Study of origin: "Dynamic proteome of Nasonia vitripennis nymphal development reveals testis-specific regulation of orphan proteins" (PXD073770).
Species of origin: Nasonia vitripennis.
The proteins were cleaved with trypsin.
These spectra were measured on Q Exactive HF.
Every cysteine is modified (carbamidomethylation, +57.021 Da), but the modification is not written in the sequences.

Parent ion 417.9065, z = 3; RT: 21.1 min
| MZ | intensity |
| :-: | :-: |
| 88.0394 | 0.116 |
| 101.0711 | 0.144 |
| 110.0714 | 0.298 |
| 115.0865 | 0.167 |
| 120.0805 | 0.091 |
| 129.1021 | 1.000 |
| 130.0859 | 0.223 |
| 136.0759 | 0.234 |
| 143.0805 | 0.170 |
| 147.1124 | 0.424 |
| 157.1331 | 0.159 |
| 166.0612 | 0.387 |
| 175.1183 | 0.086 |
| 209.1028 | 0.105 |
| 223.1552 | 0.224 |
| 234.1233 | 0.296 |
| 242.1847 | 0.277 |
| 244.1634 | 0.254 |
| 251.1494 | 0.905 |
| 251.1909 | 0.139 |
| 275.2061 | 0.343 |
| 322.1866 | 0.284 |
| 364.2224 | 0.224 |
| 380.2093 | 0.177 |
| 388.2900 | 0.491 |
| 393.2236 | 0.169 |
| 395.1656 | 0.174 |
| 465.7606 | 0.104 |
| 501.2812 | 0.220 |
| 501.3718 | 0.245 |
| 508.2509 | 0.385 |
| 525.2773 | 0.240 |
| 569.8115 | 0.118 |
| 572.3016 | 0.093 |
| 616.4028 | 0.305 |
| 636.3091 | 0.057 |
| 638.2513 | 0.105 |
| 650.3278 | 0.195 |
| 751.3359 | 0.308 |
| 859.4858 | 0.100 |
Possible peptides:
1. LHAADQDILKK, 0.99
Modified residues: none
Precursor mass error: -0.5 ppm
Intensity explained: 79%
Neutral mass: 1250.698 Da
Marked peaks: 147.1124 y1, 275.2061 y2, 388.2900 y3, 501.3718 y4, 251.1909 y4++, 616.4028 y5, 859.4858 y7, 465.7606 y8++, 501.2812 y9++, 569.8115 y10++, 380.2093 y10+++, 251.1494 b2, 322.1866 b3, 393.2236 b4, 508.2509 b5, 636.3091 b6, 751.3359 b7, 129.1021 y1-H2O, 130.0859 y1-NH3, 364.2224 y6-NH3++, 223.1552 a2, 115.0865 int AA-CO, 143.0805 int AA, 209.1028 int HA, 242.1847 int LK, 395.1656 int HAAD, 88.0394 imm(D), 101.0711 imm(Q), 110.0714 imm(H)